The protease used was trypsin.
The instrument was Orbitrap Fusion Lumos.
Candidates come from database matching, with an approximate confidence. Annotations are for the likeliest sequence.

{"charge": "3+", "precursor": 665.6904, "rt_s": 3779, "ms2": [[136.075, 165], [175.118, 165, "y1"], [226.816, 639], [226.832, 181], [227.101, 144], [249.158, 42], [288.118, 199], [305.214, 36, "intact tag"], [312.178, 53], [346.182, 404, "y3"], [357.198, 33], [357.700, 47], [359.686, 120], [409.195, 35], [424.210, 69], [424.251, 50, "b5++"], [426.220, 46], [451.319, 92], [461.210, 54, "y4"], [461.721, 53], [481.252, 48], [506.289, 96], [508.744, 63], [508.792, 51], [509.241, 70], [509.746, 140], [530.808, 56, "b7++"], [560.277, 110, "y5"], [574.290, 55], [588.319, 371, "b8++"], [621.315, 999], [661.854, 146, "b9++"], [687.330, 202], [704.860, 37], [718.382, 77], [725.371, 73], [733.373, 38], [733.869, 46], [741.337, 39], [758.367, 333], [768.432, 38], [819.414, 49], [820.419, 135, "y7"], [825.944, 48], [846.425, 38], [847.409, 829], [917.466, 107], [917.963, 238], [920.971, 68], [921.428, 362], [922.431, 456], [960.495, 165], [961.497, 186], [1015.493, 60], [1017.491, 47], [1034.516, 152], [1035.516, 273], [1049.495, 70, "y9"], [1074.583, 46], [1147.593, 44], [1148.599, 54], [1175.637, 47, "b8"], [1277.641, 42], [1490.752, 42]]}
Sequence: [TMTpro]-RELGSVNDFIVDGNR
Conf.: secure
PTMs: a TMTpro tag on the N-terminus
Calculated monoisotopic mass: 1994.0506 Da
Precursor mass error: -0.6 ppm
Matched intensity: 18%
Bond coverage: 9 of 14
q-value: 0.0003
Residues whose order the peaks leave open: R1-S5, G13-N14
Likely interfering peptide: [TMTpro]-SNDPELLYANFNHR (3+), giving y2 312.178, y3 426.220, b2 506.289, b3 621.315, y5 687.330, y6 758.367, b5 847.409, y7 921.428, b6 960.495, y8 1034.516, y9 1147.593